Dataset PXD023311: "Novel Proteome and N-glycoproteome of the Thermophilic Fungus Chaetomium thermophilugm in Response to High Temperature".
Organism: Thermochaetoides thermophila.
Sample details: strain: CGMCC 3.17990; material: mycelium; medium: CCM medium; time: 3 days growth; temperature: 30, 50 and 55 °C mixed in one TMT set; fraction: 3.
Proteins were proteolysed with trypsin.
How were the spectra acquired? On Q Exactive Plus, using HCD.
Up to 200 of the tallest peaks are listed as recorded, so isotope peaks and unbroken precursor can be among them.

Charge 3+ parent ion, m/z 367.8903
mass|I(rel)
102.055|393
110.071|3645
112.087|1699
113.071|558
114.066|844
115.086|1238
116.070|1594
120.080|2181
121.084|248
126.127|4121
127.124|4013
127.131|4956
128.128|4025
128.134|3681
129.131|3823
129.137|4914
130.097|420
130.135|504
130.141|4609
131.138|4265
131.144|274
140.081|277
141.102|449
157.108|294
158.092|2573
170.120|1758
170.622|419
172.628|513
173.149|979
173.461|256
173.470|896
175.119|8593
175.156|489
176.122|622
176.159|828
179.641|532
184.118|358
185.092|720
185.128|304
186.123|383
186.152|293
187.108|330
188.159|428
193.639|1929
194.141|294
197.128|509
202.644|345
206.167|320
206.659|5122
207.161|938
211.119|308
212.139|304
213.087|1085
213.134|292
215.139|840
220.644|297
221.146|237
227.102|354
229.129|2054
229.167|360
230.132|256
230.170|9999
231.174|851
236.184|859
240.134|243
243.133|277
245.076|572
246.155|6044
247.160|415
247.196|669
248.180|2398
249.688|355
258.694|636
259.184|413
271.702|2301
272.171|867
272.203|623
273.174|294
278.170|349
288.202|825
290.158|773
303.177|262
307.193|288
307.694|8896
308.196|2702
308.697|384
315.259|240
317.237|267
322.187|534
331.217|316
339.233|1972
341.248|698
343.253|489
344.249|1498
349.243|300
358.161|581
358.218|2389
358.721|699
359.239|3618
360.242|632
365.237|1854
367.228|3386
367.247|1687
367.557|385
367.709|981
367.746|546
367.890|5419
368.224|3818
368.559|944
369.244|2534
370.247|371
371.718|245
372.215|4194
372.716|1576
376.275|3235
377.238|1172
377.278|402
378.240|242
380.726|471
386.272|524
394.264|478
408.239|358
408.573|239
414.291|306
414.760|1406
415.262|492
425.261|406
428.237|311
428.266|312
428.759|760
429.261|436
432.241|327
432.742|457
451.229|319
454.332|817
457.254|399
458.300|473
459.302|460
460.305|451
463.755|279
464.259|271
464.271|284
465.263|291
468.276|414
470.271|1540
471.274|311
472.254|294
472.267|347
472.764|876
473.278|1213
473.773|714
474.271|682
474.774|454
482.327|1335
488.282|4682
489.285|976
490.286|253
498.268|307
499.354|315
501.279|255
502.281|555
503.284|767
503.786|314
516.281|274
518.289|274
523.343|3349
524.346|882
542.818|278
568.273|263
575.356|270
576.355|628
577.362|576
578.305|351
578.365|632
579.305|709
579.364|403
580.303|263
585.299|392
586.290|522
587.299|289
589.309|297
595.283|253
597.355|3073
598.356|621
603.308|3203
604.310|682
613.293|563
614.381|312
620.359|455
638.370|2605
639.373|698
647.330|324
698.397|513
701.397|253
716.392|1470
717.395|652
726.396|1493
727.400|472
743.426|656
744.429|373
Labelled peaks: 175.119 is y1, 246.155 is y2, 359.239 is y3, 488.282 is y4, 603.308 is y5, 716.392 is y6, 386.272 is b1, 193.639 is b1²⁺, 499.354 is b2, 614.381 is b3, 307.694 is b3²⁺, 743.426 is b4, 372.215 is b4²⁺, 428.759 is b5²⁺, 464.271 is b6²⁺, 157.108 is y1-H2O, 158.092 is y1-NH3, 229.129 is y2-NH3, 470.271 is y4-H2O, 585.299 is y5-H2O, 482.327 is b2-NH3, 597.355 is b3-NH3, 726.396 is b4-NH3, 367.890 is p³⁺, 185.128 is IA internal, 215.139 is EI-CO internal, 243.133 is EI internal, 245.076 is DE internal, 358.161 is IDE internal, 102.055 is imm. E, 112.087 is imm. R-NH3, 230.170 is whole tag, 126.127 is tag reporter, 127.124 is tag reporter, 127.131 is tag reporter, 128.128 is tag reporter, 128.134 is tag reporter, 129.131 is tag reporter, 129.137 is tag reporter, 130.135 is tag reporter, 130.141 is tag reporter, 131.138 is tag reporter, 131.144 is tag reporter, 176.122 is y1 M+1, 194.141 is b1²⁺ M+1, 230.132 is y2-NH3 M+1, 231.174 is whole tag M+1, 247.160 is y2 M+1, 308.196 is b3²⁺ M+1, 308.697 is b3²⁺ M+2, 360.242 is y3 M+1, 368.224 is p³⁺ M+1, 368.559 is p³⁺ M+2, 372.716 is b4²⁺ M+1, 429.261 is b5²⁺ M+1, 471.274 is y4-H2O M+1, 489.285 is y4 M+1, 490.286 is y4 M+2, 598.356 is b3-NH3 M+1, 604.310 is y5 M+1, 717.395 is y6 M+1, 727.400 is b4-NH3 M+1, 744.429 is b4 M+1
Match: [TMT6plex]-RIDEIAR
Confidence in the match: probable, 95%
Mods: a TMT 6/10/11-plex tag on the N-terminus | Calculated monoisotopic mass: 1100.6505 Da | Intensity explained: 57% | Cleavages seen: 6 of 6 | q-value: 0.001 | Protein's organism: Chaetomium thermophilum | Precursor neutral mass: 1100.649 Da | Residues whose order the peaks leave open: none